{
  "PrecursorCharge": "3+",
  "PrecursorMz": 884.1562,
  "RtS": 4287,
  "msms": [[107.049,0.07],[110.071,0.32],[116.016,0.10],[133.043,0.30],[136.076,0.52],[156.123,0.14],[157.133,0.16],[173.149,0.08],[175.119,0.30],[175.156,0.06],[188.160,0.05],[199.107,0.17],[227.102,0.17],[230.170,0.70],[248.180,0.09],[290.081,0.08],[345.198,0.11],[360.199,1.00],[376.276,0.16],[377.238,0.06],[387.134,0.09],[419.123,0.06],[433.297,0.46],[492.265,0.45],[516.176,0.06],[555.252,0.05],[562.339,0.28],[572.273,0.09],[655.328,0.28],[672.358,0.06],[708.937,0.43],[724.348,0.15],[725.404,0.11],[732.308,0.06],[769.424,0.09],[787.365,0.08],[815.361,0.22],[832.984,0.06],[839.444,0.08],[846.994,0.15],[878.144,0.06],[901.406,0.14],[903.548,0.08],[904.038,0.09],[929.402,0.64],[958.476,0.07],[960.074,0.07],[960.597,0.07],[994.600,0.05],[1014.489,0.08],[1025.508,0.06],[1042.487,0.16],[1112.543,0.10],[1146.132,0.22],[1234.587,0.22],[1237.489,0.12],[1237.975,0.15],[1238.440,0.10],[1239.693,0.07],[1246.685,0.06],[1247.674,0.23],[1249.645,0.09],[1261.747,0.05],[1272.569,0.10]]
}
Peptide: (tmt)-DLK(tmt)K(tmt)EDFELLC(cam)PDGQR
Chance of being right: 99%
Alternatives: none found
Modifications: a TMT 6/10/11-plex tag on the N-terminus, a TMT 6/10/11-plex tag on K3, a TMT 6/10/11-plex tag on K4 and carbamidomethylation on C11; Elemental formula: C108[13C]12H195N26[15N]3O35S; Theoretical neutral mass: 2649.4405 Da; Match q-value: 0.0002
Explained peaks:
y1 +R: 175.119
y3 +GQ: 360.199
y5 +PD: 572.273
y6 +C(cam): 732.308
y8 +LL: 958.476
y10 +FE: 1234.587
y15^3: 769.424
b1 +(tmt)-D: 345.198
b6^2: 708.937
b8^2 +FE: 846.994
b10^2 +LL: 960.074
b13^2 +C(cam)PD: 1146.132
y5-NH3: 555.252
parent-H2O^3: 878.144
imm C(cam): 133.043
tag ion: 230.170

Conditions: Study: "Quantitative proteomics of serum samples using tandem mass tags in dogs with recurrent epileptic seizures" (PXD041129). This one is from Canis lupus. The sample: material: serum. Digest: trypsin. Instrument of acquisition: Q Exactive.